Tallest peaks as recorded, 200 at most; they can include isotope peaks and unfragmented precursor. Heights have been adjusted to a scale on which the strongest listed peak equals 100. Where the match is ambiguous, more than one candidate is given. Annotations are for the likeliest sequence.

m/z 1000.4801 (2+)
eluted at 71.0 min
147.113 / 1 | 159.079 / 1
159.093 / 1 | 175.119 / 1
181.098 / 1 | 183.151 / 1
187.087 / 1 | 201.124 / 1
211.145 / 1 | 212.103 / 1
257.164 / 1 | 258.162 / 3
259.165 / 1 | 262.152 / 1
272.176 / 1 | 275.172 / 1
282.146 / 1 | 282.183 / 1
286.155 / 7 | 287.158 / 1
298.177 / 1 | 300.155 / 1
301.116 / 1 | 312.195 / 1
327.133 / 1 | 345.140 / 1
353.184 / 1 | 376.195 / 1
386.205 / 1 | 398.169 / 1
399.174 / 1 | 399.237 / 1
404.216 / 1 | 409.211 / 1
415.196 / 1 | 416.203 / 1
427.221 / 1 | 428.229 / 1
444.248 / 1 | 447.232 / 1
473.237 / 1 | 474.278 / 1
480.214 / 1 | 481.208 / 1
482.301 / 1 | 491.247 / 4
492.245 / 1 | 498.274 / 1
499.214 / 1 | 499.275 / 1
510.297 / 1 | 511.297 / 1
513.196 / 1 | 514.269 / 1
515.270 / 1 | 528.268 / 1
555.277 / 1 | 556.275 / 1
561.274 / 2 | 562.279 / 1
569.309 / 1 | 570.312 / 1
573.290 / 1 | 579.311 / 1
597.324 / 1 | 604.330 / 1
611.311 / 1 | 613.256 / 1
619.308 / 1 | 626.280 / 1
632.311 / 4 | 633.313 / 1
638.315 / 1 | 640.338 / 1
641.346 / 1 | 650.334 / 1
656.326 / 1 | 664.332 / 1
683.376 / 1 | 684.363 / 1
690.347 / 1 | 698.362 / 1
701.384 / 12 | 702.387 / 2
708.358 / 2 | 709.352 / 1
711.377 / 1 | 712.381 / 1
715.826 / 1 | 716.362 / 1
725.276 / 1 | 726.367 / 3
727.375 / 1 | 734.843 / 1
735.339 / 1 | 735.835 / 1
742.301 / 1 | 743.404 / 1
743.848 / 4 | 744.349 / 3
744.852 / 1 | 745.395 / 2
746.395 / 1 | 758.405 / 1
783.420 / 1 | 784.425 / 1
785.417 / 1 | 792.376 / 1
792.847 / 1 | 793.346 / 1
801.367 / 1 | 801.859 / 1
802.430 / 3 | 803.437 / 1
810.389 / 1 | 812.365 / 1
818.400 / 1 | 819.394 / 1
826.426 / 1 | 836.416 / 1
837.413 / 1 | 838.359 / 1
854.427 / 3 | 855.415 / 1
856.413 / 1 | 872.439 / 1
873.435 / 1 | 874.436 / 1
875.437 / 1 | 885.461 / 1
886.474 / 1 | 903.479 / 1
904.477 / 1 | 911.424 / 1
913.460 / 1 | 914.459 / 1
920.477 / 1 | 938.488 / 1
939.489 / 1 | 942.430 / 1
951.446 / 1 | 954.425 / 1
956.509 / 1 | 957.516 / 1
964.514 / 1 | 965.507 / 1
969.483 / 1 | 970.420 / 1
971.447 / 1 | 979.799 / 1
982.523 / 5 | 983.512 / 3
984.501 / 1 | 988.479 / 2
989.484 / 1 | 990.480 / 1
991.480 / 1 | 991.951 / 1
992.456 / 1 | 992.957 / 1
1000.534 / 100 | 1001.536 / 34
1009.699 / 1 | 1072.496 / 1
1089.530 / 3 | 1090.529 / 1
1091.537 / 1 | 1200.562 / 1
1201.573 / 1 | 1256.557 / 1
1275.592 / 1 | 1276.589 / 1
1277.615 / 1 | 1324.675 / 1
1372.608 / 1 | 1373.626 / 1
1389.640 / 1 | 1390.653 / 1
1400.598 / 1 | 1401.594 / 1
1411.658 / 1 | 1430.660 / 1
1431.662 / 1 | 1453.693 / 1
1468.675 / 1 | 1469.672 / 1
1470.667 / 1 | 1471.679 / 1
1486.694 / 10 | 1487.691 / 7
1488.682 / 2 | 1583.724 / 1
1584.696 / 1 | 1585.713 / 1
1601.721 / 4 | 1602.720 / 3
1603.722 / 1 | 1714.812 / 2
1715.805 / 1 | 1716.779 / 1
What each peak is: y1 +R 175.12, y2 +S 262.15, y3 +N 376.20, y4 +A 447.23, y5 +N 561.27, y6 +A 632.31, y7 +I 745.40, y8 +E 874.44, y9 +N 988.48, y10 +T 1089.53, y11 +E[+57.0215] 1275.59, y12 +N 1389.64, y13 +P 1486.69, y13(2+) 743.85, y14 +D 1601.72, y14(2+) 801.37, y15 +L 1714.81, b2 +VW 286.16, b3 +L 399.24, b4 +D 514.27, b5 +P 611.31, b7 +NE[+57.0215] 911.42, y9-NH3 971.45, y10-NH3 1072.50, y12-NH3 1372.61, y13-H2O 1468.68, y13-NH3 1469.67, y13-H2O(2+) 734.84, y13-NH3(2+) 735.34, y14-H2O 1583.72, y14-NH3 1584.70, y14-NH3(2+) 792.85, y16-NH3(2+) 942.43, a2 258.16, parent-H2O(2+) 991.48, int. PN 212.10, int. NE[+57.0215] 301.12, int. DPN 327.13, int. TNE 345.14, int. PNE[+57.0215] 398.17, int. WLD 415.20, int. PNE[+57.0215]T 499.21, int. DPNE[+57.0215] 513.20, int. PNE[+57.0215]TN 613.26, int. PNE[+57.0215]TNE 742.30, immonium W 159.09, a2 13C 259.17, b2 13C 287.16, int. PNE[+57.0215] 13C 399.17, int. WLD 13C 416.20, b4 13C 515.27, y5 13C 562.28, y6 13C 633.31, y13-NH3(2+) 13C 735.84, y13(2+) 13C 744.35, y13(2+) 13C2 744.85, y7 13C 746.40, y14-NH3(2+) 13C 793.35, y8 13C 875.44, y9 13C 989.48, y9 13C2 990.48, y10 13C 1090.53, y10 13C2 1091.54, y11 13C 1276.59, y12 13C 1390.65, y13-NH3 13C 1470.67, y13-NH3 13C2 1471.68, y13 13C 1487.69, y13 13C2 1488.68, y14 13C 1602.72, y14 13C2 1603.72, y15 13C 1715.81
Match: VWLDPNE[+57.0215]TNEIANANSR (confidence 90%)
Precursor error: +3.1 ppm
Backbone bonds with an ion: 15 of 16
Protein match: Large ribosomal subunit protein eL19 (RPL19, P84098)
Order not fixed by the main ion series: V1-W2

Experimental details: Source organism: Homo sapiens. Sample details: material: anti-Flag immunoprecipitate from whole-cell lysate; extract: Flag affinity pull-down, SDS-PAGE gel bands. Protease used: trypsin. Fragment spectra were generated by HCD and measured on Q Exactive HF.